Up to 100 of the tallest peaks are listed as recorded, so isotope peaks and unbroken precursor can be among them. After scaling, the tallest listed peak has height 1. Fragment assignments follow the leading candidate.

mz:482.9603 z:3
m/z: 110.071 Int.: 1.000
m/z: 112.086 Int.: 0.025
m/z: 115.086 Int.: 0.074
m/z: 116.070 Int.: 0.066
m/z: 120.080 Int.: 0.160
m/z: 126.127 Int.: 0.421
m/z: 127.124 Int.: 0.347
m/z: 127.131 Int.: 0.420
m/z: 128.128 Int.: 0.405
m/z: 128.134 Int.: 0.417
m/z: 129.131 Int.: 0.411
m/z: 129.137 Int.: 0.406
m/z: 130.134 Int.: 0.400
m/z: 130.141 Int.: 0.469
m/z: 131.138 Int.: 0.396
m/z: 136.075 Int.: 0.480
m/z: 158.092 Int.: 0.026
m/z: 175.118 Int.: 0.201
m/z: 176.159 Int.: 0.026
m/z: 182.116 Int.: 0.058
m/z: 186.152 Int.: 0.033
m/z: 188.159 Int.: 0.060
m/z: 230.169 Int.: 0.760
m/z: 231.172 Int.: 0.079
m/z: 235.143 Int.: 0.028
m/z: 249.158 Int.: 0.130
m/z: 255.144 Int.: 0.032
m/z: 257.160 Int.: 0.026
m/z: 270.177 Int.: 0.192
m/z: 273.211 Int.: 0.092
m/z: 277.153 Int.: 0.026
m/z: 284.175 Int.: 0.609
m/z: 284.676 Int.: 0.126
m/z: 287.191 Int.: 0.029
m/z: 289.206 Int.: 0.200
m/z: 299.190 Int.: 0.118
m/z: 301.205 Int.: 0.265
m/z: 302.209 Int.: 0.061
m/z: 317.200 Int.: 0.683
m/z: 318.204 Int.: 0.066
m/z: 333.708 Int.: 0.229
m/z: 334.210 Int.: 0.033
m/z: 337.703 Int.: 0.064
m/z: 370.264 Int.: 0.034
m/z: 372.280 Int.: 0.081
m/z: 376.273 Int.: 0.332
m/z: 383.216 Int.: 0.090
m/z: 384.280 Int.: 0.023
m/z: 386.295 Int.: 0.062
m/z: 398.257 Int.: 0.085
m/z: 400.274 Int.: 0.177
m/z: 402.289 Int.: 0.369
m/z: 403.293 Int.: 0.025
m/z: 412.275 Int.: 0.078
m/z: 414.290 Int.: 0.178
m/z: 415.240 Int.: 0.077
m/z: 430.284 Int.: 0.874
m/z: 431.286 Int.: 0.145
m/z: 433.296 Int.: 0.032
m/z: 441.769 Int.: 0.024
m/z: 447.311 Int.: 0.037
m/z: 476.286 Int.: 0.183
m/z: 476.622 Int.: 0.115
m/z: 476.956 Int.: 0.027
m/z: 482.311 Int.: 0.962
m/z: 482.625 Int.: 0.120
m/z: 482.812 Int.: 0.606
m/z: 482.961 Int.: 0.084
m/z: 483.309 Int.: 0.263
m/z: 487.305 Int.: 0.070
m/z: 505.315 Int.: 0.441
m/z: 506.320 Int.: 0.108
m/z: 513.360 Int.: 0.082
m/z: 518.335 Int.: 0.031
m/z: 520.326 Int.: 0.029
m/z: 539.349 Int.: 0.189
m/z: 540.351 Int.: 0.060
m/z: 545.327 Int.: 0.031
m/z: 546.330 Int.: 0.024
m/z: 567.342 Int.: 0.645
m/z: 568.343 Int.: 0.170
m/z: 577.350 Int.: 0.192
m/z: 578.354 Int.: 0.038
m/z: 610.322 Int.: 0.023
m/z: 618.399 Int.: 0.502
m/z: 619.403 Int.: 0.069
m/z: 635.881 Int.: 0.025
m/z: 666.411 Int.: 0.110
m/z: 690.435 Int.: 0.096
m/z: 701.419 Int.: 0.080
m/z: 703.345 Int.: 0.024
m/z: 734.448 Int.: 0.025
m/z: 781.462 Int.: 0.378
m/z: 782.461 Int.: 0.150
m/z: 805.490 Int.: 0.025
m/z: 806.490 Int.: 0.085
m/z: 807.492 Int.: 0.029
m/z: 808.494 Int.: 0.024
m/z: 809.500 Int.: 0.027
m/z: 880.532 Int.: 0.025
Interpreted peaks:
immonium H: 110.071
tag reporter: 126.127
tag reporter: 127.124
tag reporter: 127.131
tag reporter: 128.128
tag reporter: 128.134
tag reporter: 129.131
tag reporter: 129.137
tag reporter: 130.134
tag reporter: 130.141
tag reporter: 131.138
immonium Y: 136.075
whole tag: 230.169
whole tag iso1: 231.172
int(YL-CO): 249.158
int(YL): 277.153
b3²⁺: 284.175
b3²⁺ iso1: 284.676
a1: 289.206
b1: 317.200
b1 iso1: 318.204
b4²⁺: 333.708
b4²⁺ iso1: 334.210
y1: 376.273
a2: 402.289
a2 iso1: 403.293
b2-H2O: 412.275
b5²⁺: 415.240
b2: 430.284
b2 iso1: 431.286
precursor³⁺: 482.961
y2-H2O: 487.305
y2: 505.315
y2 iso1: 506.320
a3: 539.349
a3 iso1: 540.351
b3: 567.342
b3 iso1: 568.343
y3: 618.399
y3 iso1: 619.403
b4: 666.411
y4: 781.462
y4 iso1: 782.461
y5: 880.532
Potential peptides:
  (tmt)-SLHVYLEK(tmt) (99%)
Modified residues: a TMT 6/10/11-plex tag on the N-terminus and a TMT 6/10/11-plex tag on K8; Elemental formula: C62[13C]8H113N13[15N]2O17; Precursor error: -4.0 ppm; Residues whose order the peaks leave open: none

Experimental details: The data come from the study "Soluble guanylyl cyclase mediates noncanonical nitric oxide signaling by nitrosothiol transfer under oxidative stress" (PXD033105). Organisms in this study: Mus musculus and Rattus norvegicus. Digest: trypsin. Spectrometer: Q Exactive HF.